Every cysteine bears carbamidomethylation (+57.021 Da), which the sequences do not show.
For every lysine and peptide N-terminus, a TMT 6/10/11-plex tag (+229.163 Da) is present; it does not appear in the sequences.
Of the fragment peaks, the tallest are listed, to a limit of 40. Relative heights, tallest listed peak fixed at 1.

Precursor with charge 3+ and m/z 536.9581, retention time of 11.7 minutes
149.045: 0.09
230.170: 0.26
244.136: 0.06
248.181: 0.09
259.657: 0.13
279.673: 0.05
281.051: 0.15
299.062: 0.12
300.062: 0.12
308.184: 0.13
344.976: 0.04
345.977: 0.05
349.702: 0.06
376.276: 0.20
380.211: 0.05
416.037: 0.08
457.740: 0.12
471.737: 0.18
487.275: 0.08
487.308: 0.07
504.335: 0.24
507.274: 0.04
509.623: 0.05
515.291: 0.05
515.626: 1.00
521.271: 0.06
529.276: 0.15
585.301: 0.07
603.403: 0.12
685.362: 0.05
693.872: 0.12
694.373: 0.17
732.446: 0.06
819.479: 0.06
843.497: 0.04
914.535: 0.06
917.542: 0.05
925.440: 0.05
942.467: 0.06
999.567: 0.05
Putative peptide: RCPM(+15.99)SEVQK
Estimated probability: 99%
Modified residues: oxidation on M4
Molecular formula: C61[13C]8H119N17[15N]2O20S2
Calculated monoisotopic mass: 1607.8529 Da
Mass error: -0.3 ppm
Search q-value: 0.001
Taxon: Rattus norvegicus
Precursor neutral mass: 1607.852 Da
Marked peaks:
149.045: 0.09 ?
230.170: 0.26 whole tag
244.136: 0.06 ?
248.181: 0.09 ?
259.657: 0.13 ?
279.673: 0.05 ?
281.051: 0.15 ?
299.062: 0.12 ?
300.062: 0.12 ?
308.184: 0.13 ?
344.976: 0.04 ?
345.977: 0.05 ?
349.702: 0.06 ?
376.276: 0.20 y1
380.211: 0.05 ?
416.037: 0.08 ?
457.740: 0.12 ?
471.737: 0.18 ?
487.275: 0.08 ?
487.308: 0.07 y2-17
504.335: 0.24 y2
507.274: 0.04 ?
509.623: 0.05 ?
515.291: 0.05 ?
515.626: 1.00 parent-64(3+)
521.271: 0.06 ?
529.276: 0.15 b2-17
585.301: 0.07 ?
603.403: 0.12 y3
685.362: 0.05 ?
693.872: 0.12 ?
694.373: 0.17 ?
732.446: 0.06 y4
819.479: 0.06 y5
843.497: 0.04 ?
914.535: 0.06 ?
917.542: 0.05 ?
925.440: 0.05 ?
942.467: 0.06 b6-64
999.567: 0.05 y7-64

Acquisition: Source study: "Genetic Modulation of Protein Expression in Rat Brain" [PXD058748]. Derived from Rattus norvegicus. For digestion, trypsin was used. Fragmentation: HCD; instrument: Orbitrap Fusion.